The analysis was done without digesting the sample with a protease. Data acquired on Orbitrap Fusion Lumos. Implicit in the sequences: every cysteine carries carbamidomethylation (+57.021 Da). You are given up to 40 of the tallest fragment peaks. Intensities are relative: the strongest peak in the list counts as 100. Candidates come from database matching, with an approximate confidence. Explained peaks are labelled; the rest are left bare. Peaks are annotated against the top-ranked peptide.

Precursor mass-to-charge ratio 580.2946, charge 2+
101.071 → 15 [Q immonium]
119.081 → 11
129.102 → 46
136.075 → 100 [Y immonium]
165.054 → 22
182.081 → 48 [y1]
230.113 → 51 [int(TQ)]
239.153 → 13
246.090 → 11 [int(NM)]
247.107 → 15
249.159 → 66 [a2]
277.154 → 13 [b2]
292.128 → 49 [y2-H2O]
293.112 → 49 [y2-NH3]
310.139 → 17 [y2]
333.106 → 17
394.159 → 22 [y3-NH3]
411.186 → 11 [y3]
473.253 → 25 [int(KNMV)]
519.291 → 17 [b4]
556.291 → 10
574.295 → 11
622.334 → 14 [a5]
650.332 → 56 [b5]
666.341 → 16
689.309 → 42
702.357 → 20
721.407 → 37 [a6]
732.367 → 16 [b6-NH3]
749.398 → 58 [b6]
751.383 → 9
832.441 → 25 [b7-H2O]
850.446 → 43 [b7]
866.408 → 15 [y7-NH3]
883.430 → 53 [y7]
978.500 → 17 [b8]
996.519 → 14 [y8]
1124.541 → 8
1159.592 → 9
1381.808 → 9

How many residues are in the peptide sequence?
9 residues in total.

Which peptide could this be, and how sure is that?
YLKNMVTQY (99%)

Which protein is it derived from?
Importin-8 (IPO8, O15397, Homo sapiens), residues 59 to 67.

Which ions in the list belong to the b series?
b2, b4, b5, b6, b7 and b8.

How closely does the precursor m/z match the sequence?
The expected m/z is 580.2944, making the error +0.3 ppm.